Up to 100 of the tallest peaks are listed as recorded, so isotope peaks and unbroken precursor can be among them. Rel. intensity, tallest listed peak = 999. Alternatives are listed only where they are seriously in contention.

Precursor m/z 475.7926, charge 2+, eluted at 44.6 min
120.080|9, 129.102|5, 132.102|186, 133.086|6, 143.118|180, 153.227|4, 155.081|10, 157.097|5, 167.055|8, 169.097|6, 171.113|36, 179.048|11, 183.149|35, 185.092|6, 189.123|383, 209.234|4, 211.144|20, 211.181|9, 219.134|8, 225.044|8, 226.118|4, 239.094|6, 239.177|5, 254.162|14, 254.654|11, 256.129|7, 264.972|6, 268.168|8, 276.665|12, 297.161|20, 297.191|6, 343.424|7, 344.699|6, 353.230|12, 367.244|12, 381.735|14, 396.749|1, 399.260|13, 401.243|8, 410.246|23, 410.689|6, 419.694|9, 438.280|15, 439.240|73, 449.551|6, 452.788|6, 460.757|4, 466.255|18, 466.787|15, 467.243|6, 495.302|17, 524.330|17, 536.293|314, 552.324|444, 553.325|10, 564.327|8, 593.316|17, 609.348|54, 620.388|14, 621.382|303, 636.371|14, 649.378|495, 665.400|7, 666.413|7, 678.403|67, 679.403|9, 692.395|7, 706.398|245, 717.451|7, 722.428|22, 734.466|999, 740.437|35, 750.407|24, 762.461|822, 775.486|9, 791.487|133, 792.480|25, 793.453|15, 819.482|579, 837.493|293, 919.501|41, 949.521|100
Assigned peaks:
y1	132.102
y2	189.123
y4	399.260
y8	740.437
y9	837.493
b2	211.144
b3	367.244
b4	438.280
b5	495.302
b6	552.324
b6^2	276.665
b7	649.378
b8	762.461
b8^2	381.735
b9	819.482
b9^2	410.246
y2-H2O	171.113
b9-H2O^2	401.243
a2	183.149
a6	524.330
a7	621.382
a8	734.466
a9	791.487
precursor-H2O^2	466.787
GP internal	155.081
PR internal	254.162
GPL internal	268.168
PRAGG internal	439.240
PRAGGP internal	536.293
b6 isotope	553.325
Top candidate: LPRAGGPLGL (prob. 0.99)
Modified residues: none | Precursor error: -0.3 ppm | Cleavages seen: 9 of 9 | Protein match: Protein scribble homolog (SCRIB, Q14160) | Protein's organism: Homo sapiens | Precursor neutral mass: 949.571 Da | Order not shown by the fragments: none

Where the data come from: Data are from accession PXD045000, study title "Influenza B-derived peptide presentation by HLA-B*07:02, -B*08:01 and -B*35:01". Sample: Homo sapiens. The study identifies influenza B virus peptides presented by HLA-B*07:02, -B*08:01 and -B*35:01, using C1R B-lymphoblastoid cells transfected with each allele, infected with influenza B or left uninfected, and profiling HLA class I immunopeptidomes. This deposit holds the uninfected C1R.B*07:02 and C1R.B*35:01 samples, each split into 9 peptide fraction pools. Conditions of this sample: strain: C1R.B*07:02; material: B-lymphoblastoid cells; genotype: transfected with HLA-B*07:02; treatment: uninfected; extract: HLA class I peptides immunopurified with W6/32 antibody; fraction: pool 2. The experiment did not involve protease digestion of the sample. Instrument | Q Exactive.